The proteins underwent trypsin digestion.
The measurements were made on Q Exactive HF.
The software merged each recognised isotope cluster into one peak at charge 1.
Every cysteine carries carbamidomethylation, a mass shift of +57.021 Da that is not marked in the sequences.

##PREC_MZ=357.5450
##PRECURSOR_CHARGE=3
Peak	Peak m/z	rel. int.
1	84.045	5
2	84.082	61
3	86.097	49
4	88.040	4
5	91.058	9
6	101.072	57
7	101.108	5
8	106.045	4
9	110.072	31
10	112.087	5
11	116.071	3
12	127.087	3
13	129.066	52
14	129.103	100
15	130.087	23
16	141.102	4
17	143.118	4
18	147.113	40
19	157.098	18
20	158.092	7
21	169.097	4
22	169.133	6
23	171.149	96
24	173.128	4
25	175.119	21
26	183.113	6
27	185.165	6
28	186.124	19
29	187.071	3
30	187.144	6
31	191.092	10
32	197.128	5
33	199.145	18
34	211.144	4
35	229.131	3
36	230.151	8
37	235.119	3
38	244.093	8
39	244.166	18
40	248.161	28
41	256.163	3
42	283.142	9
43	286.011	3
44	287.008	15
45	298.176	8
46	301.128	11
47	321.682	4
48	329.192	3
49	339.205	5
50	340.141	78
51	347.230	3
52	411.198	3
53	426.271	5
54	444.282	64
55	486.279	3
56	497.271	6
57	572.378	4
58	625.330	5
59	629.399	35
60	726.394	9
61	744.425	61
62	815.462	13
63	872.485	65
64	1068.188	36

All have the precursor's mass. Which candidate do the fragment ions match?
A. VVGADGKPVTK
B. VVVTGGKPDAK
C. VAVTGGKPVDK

Answer A: VVGADGKPVTK.

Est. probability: 0.99
Peak annotations: 147.11 y1+; 248.16 y2+; 347.23 y3+; 444.28 y4+; 572.38 y5+; 629.40 y6+; 744.43 y7+; 815.46 y8+; 872.49 y9+; 486.28 y10++; 199.15 b2+; 256.16 b3+; 129.10 y1-H2O+; 130.09 y1-NH3+; 230.15 y2-H2O+; 116.07 y2-NH3++; 426.27 y4-H2O+; 171.15 a2+; 244.09 int. GAD; 298.18 int. PVT; 84.08 immonium K-NH3; 88.04 immonium D; 101.11 immonium K